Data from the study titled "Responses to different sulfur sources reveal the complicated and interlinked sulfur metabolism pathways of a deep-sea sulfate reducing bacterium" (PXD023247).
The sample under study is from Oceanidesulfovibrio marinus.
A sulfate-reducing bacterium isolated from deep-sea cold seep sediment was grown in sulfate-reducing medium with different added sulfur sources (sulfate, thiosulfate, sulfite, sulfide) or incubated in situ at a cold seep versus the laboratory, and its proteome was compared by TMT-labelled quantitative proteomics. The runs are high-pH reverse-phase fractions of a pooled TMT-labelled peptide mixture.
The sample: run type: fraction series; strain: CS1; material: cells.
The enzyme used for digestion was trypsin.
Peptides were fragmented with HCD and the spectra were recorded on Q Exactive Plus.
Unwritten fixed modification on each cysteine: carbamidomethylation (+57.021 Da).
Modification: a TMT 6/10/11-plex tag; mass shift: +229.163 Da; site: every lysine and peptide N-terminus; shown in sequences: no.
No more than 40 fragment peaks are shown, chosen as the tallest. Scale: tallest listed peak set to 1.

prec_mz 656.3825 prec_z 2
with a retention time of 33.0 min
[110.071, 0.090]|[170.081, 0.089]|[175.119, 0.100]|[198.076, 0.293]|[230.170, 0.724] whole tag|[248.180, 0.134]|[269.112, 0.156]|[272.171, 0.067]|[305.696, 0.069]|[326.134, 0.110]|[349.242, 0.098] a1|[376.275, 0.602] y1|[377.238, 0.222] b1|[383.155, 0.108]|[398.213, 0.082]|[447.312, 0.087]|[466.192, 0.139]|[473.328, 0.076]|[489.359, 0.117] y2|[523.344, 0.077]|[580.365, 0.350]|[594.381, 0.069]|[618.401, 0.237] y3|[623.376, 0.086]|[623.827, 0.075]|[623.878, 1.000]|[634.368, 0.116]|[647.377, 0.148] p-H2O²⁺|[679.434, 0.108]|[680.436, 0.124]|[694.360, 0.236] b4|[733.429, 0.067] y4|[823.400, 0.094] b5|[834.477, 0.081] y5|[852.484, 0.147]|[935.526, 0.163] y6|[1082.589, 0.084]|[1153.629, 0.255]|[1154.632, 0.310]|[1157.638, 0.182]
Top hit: FTTDELK
Assignment confidence: 0.99
Formula: C54[13C]8H100N10[15N]2O18; Error: +1.3 ppm; Intensity explained: 38%; Protein: DNA mismatch repair protein MutS (mutS, A0A6P1ZJL9); Observed mass: 1310.750 Da